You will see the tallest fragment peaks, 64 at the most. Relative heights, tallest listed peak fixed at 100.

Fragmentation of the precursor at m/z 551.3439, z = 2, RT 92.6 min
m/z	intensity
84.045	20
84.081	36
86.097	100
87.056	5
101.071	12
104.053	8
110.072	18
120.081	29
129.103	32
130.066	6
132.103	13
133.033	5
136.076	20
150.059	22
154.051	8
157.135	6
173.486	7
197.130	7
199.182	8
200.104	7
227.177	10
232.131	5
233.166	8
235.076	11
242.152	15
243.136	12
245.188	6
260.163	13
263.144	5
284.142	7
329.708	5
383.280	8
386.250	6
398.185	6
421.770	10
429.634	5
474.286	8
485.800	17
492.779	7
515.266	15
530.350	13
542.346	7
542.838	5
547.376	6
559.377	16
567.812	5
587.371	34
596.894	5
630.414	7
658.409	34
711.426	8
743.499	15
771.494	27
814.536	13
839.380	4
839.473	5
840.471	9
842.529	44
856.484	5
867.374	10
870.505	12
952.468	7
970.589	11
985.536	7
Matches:
#1 RLLFQLAQL [0.99]
PTMs: none
Molecular formula: C52H88N14O12
Monoisotopic mass: 1100.6706 Da
Share of listed intensity explained: 54%
Observed mass: 1100.673 Da
Order not fixed by the main ion series: R1-L3
Fragment matches: imm. L/I = 86.097; b7 = 842.529; b5 = 658.409; imm. F = 120.081; b6 = 771.494; imm. Q-NH3 = 84.045; b8 2+ = 485.800; y2-H2O = 242.152; a6 = 743.499; y2 = 260.163; y1 = 132.103; a7 = 814.536; b4 = 530.350; y2-NH3 = 243.136; imm. Q = 101.071; b8 = 970.589; b7 2+ = 421.770; int. LL = 227.177; int. LL-CO = 199.182; b3 = 383.280; int. AQ = 200.104; precursor-H2O 2+ = 542.346; a5 = 630.414; b6 2+ = 386.250; precursor-NH3 2+ = 542.838; b5 2+ = 329.708
Probable second peptide in the scan: RIGFIPWNV (2+, m/z 551.31): y2 = 232.131; b4 = 474.286; y4 = 515.266; b5 = 587.371; b7 = 870.505

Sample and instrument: organism=Homo sapiens. Conditions of this sample: run type: fraction series; strain: SK-N-MC expressing HLA-A*02:01; material: cells; health: Ewing sarcoma; treatment: interferon gamma; dose: 100 IU/mL; time: 24 h; extract: HLA class I peptides (bb7.2 immunoprecipitation); fraction: 10. The samples were not digested with a protease. Spectra were recorded on Orbitrap Fusion using HCD fragmentation.